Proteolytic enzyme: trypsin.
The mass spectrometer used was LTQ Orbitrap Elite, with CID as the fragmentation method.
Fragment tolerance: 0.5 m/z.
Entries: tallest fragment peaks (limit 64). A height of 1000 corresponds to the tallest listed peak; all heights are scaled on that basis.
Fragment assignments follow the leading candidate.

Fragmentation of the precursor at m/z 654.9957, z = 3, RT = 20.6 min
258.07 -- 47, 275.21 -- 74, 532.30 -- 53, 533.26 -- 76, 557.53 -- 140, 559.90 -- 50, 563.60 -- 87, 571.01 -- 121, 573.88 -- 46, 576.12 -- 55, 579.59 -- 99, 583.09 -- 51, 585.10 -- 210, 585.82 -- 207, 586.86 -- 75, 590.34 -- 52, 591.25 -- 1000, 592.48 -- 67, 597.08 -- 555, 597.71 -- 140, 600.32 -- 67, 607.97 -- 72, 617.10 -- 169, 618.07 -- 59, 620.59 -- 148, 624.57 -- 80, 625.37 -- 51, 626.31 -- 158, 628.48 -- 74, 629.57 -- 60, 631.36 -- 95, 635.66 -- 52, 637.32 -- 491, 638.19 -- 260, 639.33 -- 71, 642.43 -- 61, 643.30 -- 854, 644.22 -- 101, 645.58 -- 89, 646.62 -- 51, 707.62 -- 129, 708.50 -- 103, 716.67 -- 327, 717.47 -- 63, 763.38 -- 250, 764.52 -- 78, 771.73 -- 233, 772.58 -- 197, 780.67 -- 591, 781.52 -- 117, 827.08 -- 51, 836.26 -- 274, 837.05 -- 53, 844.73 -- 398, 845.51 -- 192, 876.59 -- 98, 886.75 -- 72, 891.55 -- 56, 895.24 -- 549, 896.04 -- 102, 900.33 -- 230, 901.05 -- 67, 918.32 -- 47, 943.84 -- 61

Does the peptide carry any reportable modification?
None.

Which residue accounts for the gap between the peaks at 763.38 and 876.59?
Spacing 113.21 -> leucine or isoleucine (L/I), residue mass 113.08.

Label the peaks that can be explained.
- y2, 275.21
- b5, 532.30
- y4, 533.26
- y9(2+), 559.90
- y14(3+), 563.60
- y15(3+), 597.08
- y10(2+), 617.10
- y16(3+), 626.31
- b6-NH3 or y11-H2O(2+), 643.30
- y12(2+), 716.67
- y6, 763.38
- y6+i, 764.52
- y13(2+) or b14(2+), 780.67
- y14(2+), 844.73
- y7, 876.59
- y15(2+), 895.24

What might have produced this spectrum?
* SSTQQQANNKLTEEEKK | 0.99

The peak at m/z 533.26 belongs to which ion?
The peak at m/z 533.26 is assigned to y4, which represents the last 4 residues (EEKK), charge 1+.